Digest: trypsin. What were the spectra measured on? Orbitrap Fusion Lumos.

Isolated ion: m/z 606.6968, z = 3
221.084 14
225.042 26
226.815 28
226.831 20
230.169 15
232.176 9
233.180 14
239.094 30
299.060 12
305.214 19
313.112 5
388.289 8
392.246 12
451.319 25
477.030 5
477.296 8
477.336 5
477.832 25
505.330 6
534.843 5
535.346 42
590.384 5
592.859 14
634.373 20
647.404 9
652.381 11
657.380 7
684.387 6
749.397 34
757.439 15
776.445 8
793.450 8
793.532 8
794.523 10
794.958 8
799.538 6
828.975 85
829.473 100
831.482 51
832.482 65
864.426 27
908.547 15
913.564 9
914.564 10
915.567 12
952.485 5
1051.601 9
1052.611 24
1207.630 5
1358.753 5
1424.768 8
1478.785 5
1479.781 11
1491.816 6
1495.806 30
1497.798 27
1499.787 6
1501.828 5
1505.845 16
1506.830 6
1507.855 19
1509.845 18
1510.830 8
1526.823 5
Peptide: (+304.21)-SLEN(+0.98)DAK(+304.21)K(+304.21) (99%)
Chemical formula: C61[13C]21H139N13[15N]6O25
Precursor error: -1.7 ppm
Matched intensity: 22%
Bonds covered: 6 of 7
Protein: Uncharacterized protein (Bd2697, Q6MJS2)
Position in protein: 86-93
Organism: Bdellovibrio bacteriovorus
Measured neutral mass: 1817.069 Da
Peaks accounted for: {"305.214": "intact tag", "392.246": "b(1)", "451.319": "y(1)", "477.336": "a(2)", "477.832": "y(3)(2+)", "505.330": "b(2)", "535.346": "y(4)(2+)", "592.859": "y(5)(2+)", "634.373": "b(3)", "657.380": "y(6)(2+)", "684.387": "b(7)(2+)", "749.397": "b(4)", "864.426": "b(5)"}